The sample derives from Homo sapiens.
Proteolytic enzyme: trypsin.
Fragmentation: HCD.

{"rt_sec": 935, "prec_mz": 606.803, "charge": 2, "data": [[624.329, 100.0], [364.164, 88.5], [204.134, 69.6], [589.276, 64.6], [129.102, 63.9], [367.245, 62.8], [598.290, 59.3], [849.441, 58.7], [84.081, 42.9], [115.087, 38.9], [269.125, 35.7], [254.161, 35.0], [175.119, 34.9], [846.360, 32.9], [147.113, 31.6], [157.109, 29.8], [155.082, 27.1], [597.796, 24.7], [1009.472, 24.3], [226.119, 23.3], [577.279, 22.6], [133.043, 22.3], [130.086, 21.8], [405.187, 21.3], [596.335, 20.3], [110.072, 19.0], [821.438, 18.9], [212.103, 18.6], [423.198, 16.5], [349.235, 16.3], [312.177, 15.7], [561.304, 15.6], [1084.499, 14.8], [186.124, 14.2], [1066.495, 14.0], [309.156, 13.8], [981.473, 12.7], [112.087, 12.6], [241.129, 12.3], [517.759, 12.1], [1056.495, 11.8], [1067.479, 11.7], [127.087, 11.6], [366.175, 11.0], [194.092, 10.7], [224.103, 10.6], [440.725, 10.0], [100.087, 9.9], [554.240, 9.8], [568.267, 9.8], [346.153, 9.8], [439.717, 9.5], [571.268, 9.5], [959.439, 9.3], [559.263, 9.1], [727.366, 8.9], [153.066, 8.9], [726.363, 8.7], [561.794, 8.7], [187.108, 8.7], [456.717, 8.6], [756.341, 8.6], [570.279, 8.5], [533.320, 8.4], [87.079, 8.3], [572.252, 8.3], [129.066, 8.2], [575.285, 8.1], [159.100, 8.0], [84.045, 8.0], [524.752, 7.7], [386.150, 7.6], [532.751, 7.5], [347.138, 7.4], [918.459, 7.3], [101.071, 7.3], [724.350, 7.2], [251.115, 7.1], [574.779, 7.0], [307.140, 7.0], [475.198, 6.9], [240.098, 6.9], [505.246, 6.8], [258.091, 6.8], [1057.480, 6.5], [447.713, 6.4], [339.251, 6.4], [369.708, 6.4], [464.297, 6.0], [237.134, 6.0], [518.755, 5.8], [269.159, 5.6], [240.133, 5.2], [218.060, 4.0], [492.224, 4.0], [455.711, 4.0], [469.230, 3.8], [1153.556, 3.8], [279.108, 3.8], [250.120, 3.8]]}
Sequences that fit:
1. RPLPC(cam)PQC(cam)GK (secure)
Elemental formula: C50H85N17O14S2
Cleavages seen: 9 of 9
Taxon: Homo sapiens
Neutral mass: 1211.591 Da
Order not shown by the fragments: none
Explained peaks: 84.045 immonium Q-NH3, 84.081 immonium K-NH3, 101.071 immonium Q, 112.087 immonium R-NH3, 129.102 y1-H2O+, 130.086 y1-NH3+, 133.043 immonium C(cam), 147.113 y1+, 186.124 y2-H2O+, 187.108 y2-NH3+, 204.134 y2+, 218.060 int(C(cam)G), 226.119 int(PQ), 237.134 b2-NH3+, 254.161 b2+, 258.091 int(PC(cam)), 339.251 a3+, 346.153 y3-H2O+, 347.138 y3-NH3+, 349.235 b3-H2O+, 364.164 y3+, 367.245 b3+, 386.150 int(C(cam)PQ), 464.297 b4+, 475.198 y4-NH3+, 492.224 y4+, 572.252 y5-NH3+, 589.276 y5+, 596.335 a5+, 597.796 precursor-H2O++, 598.290 precursor-NH3++, 624.329 b5+, 846.360 y7+, 849.441 b7+, 959.439 y8+, 981.473 a8+, 1009.472 b8+, 1056.495 y9+, 1066.495 b9+